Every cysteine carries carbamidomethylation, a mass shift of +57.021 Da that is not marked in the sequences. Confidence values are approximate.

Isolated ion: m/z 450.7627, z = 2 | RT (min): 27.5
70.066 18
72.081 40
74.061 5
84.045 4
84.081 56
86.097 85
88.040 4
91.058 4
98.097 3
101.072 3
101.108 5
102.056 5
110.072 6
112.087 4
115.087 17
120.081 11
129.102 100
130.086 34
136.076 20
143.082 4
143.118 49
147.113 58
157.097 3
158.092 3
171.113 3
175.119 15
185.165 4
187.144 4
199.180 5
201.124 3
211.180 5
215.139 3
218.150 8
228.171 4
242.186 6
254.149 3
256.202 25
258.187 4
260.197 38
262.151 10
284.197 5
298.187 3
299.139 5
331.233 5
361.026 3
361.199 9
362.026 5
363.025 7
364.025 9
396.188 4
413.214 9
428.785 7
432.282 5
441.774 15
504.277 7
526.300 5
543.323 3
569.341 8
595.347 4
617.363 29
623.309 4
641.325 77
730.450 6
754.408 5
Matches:
  (fo)-IRDIDLK	80%
Neutral mass: 899.511 Da
Ion assignments: 129.102 [y1-H2O], 86.097 [imm(L/I)], 641.325 [b5], 147.113 [y1], 84.081 [imm(K-NH3)], 260.197 [y2], 130.086 [y1-NH3], 413.214 [b3], 242.186 [y2-H2O], 754.408 [b6], 526.300 [b4], 101.108 [imm(K)], 112.087 [imm(R-NH3)], 88.040 [imm(D)], 623.309 [b5-H2O], 396.188 [b3-NH3], 298.187 [b2]

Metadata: The biological source of the sample is Mus musculus. Peptides were generated by digestion with trypsin. Note that the data were acquired on Q Exactive with HCD fragmentation.